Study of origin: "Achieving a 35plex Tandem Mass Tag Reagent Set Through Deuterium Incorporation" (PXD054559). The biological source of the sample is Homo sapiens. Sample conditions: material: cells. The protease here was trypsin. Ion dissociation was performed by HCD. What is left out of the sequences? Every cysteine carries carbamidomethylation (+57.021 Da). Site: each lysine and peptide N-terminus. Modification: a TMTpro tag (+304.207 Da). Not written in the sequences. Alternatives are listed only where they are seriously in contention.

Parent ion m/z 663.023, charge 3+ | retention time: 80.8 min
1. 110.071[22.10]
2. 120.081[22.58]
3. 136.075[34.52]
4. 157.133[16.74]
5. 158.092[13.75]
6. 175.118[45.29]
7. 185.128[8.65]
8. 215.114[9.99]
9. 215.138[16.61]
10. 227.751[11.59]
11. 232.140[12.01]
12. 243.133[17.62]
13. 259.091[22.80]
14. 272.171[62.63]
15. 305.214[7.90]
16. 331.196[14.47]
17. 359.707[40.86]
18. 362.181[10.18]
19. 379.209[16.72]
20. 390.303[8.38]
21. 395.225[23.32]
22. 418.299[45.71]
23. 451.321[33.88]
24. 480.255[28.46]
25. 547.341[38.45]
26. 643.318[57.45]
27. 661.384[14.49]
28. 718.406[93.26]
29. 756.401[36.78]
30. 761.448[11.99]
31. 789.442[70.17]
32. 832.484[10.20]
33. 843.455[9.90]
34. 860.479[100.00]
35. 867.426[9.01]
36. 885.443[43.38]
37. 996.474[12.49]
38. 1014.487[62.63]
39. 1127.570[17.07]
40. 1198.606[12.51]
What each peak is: b6 (860.479); b4 (718.406); b5 (789.442); y8 (1014.487); y5 (643.318); b1 (418.299); y1 (175.118); y7 (885.443); b2 (547.341); y6 (756.401); Imm-Y (136.075); y4 (480.255); internal-EE (259.091); Imm-F (120.081); internal-IE (243.133); y9 (1127.570); internal-AI-28 (157.133); y3 (379.209); internal-IE-28 (215.138); b3 (661.384); y1-17 (158.092); y10 (1198.606); y8-18 (996.474); y2 (232.140); a5 (761.448); a6 (832.484); y3-17 (362.181); y2-17 (215.114); b6-17 (843.455); y7-18 (867.426); internal-AI (185.128); a1 (390.303); cleaved tag (305.214)
Proposed peptide: IENGAAIEEIYTFGR
Confidence: confident, 99%
Formula: C83[13C]7H140N20[15N]2O28
Cleavages seen: 14 of 14
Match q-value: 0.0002
Stretches of unproven order: none